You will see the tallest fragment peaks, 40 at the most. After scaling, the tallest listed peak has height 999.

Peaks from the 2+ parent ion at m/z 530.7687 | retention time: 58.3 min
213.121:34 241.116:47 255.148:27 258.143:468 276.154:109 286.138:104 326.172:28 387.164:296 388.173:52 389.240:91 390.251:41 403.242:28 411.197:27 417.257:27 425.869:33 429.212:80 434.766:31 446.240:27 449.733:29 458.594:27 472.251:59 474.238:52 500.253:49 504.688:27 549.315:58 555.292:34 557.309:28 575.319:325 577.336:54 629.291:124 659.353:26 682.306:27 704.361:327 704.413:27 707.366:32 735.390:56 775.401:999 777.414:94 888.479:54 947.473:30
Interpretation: (cam)-DLAEWLEK, probability 85%; else anything else, probability 15%
Modifications: carbamidomethylation on the N-terminus | Molecular formula: C48H73N11O16 | Calculated mass: 1059.5237 Da | Matched intensity: 72% | Bond coverage: 6 of 7 | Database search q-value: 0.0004 | Order not shown by the fragments: E7-K8
Ions assigned: 258.143: a2; 276.154: y2; 286.138: b2; 387.164: AEW internal; 389.240: y3; 429.212: EWL internal; 500.253: LAEW internal; 557.309: y4-H2O; 575.319: y4; 704.361: y5; 775.401: y6; 888.479: y7

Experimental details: Taxon: Homo sapiens. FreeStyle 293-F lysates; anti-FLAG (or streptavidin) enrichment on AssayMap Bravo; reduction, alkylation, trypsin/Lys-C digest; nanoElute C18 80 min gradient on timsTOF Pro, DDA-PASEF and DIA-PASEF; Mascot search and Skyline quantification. Sample details: strain: FreeStyle 293-F; material: cells; treatment: biotinylated GCGR antagonist; dose: 1 µM; time: 10 min. Cleavage enzyme: trypsin.